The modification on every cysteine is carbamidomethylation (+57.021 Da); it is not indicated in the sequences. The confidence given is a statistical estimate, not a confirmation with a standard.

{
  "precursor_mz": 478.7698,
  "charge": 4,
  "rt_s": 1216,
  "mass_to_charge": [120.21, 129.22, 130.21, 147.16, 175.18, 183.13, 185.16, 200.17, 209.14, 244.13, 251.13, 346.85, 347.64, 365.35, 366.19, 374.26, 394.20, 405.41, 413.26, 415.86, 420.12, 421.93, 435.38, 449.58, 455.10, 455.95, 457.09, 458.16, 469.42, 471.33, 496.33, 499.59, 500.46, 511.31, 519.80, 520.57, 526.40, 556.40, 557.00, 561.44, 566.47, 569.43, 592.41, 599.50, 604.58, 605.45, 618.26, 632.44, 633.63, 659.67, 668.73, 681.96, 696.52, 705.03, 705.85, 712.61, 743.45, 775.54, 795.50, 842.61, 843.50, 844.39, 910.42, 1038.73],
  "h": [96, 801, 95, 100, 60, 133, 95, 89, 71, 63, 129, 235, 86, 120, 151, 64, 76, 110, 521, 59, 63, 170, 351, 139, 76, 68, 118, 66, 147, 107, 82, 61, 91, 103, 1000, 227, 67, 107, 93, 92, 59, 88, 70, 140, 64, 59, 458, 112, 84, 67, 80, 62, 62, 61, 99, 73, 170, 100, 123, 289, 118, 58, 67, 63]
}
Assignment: VKQFGSQVPMKRPGQPK
P(correct): 99%
Modified residues: none | Formula: C85H142N26O22S | Calculated mass: 1911.0513 Da | Mass error: -0.6 ppm | Bonds covered: 7 of 16 | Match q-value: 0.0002 | Measured neutral mass: 1911.050 Da | Order not fixed by the main ion series: V1-F4, G5-Q7, M10-R12, P13-Q15
Peaks accounted for:
519.80 y(9)^2+ or y(14)^3+
129.22 y(1)-18
471.33 y(8)^2+
147.16 y(1)
775.54 b(7)
705.85 y(13)^2+
120.21 F immonium
200.17 a(2)
569.43 y(10)^2+
526.40 y(5)
244.13 y(2)
1038.73 y(9)
696.52 y(13)-18^2+

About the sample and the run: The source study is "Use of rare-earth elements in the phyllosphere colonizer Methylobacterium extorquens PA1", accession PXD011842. Sample species: Methylorubrum extorquens PA1. Conditions of this sample: strain: PA1; material: bacterial cells; setting: in planta (Arabidopsis thaliana phyllosphere). Protease used: trypsin. Acquired on Orbitrap Fusion with HCD. Fragment m/z values are accurate only to about 0.5.